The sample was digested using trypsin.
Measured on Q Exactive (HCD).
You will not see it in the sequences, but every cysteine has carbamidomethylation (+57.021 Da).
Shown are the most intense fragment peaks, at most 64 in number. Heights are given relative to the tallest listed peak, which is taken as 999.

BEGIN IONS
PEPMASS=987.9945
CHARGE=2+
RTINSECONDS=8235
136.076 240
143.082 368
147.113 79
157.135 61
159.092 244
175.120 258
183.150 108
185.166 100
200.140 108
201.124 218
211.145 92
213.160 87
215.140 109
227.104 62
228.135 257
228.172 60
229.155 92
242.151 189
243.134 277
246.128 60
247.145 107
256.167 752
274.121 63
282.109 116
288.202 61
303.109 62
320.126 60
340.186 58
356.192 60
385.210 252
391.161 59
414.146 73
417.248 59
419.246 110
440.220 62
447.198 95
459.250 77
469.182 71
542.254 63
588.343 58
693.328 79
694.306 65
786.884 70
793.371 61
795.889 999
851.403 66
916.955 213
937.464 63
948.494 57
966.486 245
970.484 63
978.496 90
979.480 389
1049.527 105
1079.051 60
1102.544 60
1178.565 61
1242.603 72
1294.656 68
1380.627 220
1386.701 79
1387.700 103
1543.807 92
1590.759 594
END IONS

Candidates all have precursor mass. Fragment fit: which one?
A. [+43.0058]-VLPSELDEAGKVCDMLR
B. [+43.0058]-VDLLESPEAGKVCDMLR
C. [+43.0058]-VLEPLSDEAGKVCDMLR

Candidate C, [+43.0058]-VLEPLSDEAGKVCDMLR.

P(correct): 90%
Matched peaks:
143.08  b(1)
175.12  y(1)
183.15  int PL-CO
201.12  int LS
211.15  int PL
215.14  int LE-CO
227.10  int EP
228.17  a(2)
243.13  int LE
256.17  b(2)
288.20  y(2)
340.19  int LEP
385.21  b(3)
419.25  y(3)
694.31  y(5)
786.88  y(14)-H2O++
793.37  y(6)
795.89  y(14)++
851.40  y(15)-H2O++
916.96  y(16)++
978.50  y(8)
979.48  precursor-NH3++
1049.53  y(9)
1178.57  y(10)
1380.63  y(12)
1590.76  y(14)